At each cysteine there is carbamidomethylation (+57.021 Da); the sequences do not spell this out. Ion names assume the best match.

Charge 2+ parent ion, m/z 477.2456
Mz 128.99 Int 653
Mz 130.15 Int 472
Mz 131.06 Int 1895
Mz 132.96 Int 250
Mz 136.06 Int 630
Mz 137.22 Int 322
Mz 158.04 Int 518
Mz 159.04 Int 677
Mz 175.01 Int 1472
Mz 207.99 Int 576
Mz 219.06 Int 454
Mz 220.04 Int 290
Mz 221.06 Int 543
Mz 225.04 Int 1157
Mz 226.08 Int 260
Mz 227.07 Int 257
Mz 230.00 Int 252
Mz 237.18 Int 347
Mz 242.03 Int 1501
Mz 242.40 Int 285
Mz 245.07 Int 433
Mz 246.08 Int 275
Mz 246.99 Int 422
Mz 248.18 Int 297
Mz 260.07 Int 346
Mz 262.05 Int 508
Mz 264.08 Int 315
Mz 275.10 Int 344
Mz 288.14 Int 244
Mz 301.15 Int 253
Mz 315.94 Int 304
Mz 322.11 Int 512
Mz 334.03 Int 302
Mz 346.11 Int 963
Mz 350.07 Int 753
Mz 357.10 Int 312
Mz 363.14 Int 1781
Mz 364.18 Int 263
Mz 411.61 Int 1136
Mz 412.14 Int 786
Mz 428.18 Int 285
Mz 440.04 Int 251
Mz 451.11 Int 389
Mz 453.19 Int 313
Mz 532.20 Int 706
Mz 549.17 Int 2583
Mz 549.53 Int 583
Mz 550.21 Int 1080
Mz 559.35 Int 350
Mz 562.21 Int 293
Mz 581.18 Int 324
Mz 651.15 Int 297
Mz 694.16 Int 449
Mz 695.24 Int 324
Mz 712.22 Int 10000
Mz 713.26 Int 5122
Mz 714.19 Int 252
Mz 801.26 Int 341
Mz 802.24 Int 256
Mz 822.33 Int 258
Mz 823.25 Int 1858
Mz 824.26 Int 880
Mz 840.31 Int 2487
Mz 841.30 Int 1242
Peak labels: y1+ at 175.01, y2+ at 262.05, y3+ at 363.14, y4+ at 549.17, y5+ at 712.22, y6+ at 840.31, b2+ at 242.03, y1-NH3+ at 158.04, y2-NH3+ at 245.07, y3-NH3+ at 346.11, y4-NH3+ at 532.20, y5-H2O+ at 694.16, y6-H2O+ at 822.33, y6-NH3+ at 823.25, y6-H2O++ at 411.61, b2-NH3+ at 225.04, Y immonium at 136.06, W immonium at 159.04, y3+ isotope at 364.18, y5+ isotope at 713.26, y6-NH3+ isotope at 824.26, y6+ isotope at 841.30
Best match: IQYWTSR (prob. 0.99)
Modifications: none
Formula: C44H64N12O12
Calculated monoisotopic mass: 952.4767 Da
Precursor mass error: -0.0 ppm
Explained intensity: 67%
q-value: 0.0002
Species: Trichodesmium erythraeum

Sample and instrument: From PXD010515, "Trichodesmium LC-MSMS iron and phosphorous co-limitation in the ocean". In terms of species, the sample is from Trichodesmium erythraeum IMS101. The peptides come from proteins digested with trypsin. MS instrument: Orbitrap Fusion. Fragment m/z values are accurate only to about 0.5.